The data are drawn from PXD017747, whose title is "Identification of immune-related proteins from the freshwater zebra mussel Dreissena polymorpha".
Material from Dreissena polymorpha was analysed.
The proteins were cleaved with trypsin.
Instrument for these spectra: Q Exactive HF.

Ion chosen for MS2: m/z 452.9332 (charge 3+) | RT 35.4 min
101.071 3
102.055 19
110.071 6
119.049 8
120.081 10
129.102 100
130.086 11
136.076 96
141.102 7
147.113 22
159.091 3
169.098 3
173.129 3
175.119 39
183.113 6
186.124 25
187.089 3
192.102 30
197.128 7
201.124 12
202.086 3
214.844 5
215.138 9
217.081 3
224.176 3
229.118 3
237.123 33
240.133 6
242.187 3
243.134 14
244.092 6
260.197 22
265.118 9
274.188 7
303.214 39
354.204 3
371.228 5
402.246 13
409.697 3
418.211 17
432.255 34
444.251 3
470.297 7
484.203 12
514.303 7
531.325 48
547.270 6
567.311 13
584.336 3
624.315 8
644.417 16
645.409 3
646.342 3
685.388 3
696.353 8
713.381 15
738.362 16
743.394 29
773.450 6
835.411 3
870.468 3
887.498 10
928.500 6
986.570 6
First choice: KLEVNELVEKR
Match probability: 99%
Matched intensity: 33%
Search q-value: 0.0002
Order not shown by the fragments: K1-L2
Peak identities: Imm-E 102.055, y1 175.119, b2-H2O 224.176, b2 242.187, y2 303.214, b3-NH3 354.204, b3 371.228, y3 432.255, y7++ 444.251, b4 470.297, y4-NH3 514.303, y4 531.325, b5-NH3 567.311, b5 584.336, y5 644.417, a6 685.388, b6-NH3 696.353, b6 713.381, y6 773.450, y7-NH3 870.468, y7 887.498, y8 986.570